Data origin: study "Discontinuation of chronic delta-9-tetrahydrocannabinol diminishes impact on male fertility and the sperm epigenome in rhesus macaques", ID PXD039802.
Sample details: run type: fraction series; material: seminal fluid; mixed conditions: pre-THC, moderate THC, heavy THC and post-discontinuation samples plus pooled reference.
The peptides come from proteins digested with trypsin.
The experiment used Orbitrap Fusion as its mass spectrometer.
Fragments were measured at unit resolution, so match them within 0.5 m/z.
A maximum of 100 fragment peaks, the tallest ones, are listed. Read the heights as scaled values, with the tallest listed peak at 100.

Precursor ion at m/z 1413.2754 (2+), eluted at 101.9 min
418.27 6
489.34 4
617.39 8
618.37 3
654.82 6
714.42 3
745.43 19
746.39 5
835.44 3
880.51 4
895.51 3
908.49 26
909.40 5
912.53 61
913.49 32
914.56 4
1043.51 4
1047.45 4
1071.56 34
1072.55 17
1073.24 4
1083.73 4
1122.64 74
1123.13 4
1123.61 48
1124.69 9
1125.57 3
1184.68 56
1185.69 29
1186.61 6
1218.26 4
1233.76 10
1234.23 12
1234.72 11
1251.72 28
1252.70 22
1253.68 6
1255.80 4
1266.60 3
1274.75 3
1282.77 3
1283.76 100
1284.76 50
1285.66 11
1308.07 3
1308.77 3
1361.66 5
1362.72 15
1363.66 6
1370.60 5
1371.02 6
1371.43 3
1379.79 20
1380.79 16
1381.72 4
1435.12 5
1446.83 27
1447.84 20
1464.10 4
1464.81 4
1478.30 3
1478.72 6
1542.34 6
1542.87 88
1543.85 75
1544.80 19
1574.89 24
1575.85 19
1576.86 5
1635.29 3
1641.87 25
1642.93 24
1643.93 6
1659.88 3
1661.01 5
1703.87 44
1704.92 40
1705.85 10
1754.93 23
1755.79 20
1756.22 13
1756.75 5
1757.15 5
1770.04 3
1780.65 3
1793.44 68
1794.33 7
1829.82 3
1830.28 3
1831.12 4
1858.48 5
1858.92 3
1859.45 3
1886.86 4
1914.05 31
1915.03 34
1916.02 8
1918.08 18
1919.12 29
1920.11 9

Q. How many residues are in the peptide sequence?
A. Number of residues: 21.

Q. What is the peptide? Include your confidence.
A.
- [TMTpro]-LAQQYYLVYQEPIPTAQLVQR [0.99]

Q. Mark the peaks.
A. b1 at 418.27, b2 at 489.34, b3 at 617.39, b3 iso1 at 618.37, y6 at 714.42, b4 at 745.43, b4 iso1 at 746.39, a5 at 880.51, y8-17 at 895.51, b5 at 908.49, b5 iso1 at 909.40, y8 at 912.53, y8 iso1 at 913.49, a6 at 1043.51, b6 at 1071.56, b6 iso1 at 1072.55, y10 at 1122.64, b7 at 1184.68, b7 iso1 at 1185.69, y11-18 at 1233.76, y11-17 at 1234.72, y11 at 1251.72, y11 iso1 at 1252.70, a8 at 1255.80, b8 at 1283.76, b8 iso1 at 1284.76, y12-17 at 1362.72, y12-17 iso1 at 1363.66, y12 at 1379.79, y12 iso1 at 1380.79, b9 at 1446.83, b9 iso1 at 1447.84, y13 at 1542.87, y13 iso1 at 1543.85, b10 at 1574.89, b10 iso1 at 1575.85, y14 at 1641.87, y14 iso1 at 1642.93, b11 at 1703.87, b11 iso1 at 1704.92, y15 at 1754.93, y15 iso1 at 1755.79, b13 at 1914.05, b13 iso1 at 1915.03, y16 at 1918.08

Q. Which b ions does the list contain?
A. b1, b2, b3, b4, b5, b6, b7, b8, b9, b10, b11 and b13.

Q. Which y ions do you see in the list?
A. y6, y8, y10, y11, y12, y13, y14, y15 and y16.

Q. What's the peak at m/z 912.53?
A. You are looking at y8 at m/z 912.53, which corresponds to the last 8 residues (PTAQLVQR), charge 1+.

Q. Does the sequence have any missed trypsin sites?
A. None were missed.